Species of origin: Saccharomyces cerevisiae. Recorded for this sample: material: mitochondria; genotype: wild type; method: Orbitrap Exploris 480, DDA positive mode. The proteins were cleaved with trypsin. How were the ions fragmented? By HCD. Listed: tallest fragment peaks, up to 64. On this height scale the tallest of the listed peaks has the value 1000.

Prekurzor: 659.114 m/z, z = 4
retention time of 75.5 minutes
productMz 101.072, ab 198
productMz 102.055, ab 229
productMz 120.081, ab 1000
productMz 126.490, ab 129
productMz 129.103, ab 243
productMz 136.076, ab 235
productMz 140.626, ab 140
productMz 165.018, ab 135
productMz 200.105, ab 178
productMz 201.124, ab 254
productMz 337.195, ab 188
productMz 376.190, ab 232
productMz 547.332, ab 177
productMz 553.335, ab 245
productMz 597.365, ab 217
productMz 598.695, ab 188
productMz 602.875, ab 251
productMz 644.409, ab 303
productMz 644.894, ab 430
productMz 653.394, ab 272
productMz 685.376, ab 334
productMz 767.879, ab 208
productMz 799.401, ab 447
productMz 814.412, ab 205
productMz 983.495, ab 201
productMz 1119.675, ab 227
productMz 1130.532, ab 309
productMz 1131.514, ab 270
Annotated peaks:
y(5) 685.376
y(6) +E 814.412
y(9) +SND 1130.532
b(6) 653.394
b(10)++ 553.335
b(11)++ +V 602.875
b(12)-NH3++ 644.894
E immonium 102.055
F immonium 120.081
Y immonium 136.076
Match: KGLEKPEPIIVTVVSNDESYLFR [very likely]
Elemental formula: C120H193N29O37; Calculated monoisotopic mass: 2632.4112 Da; Intensity explained: 47%; Cleavages seen: 6 of 22; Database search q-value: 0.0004; Source protein: [Pyruvate dehydrogenase (acetyl-transferring)] kinase 2, mitochondrial (PKP2, P53170); Position in protein: 316-338; Taxon: Saccharomyces cerevisiae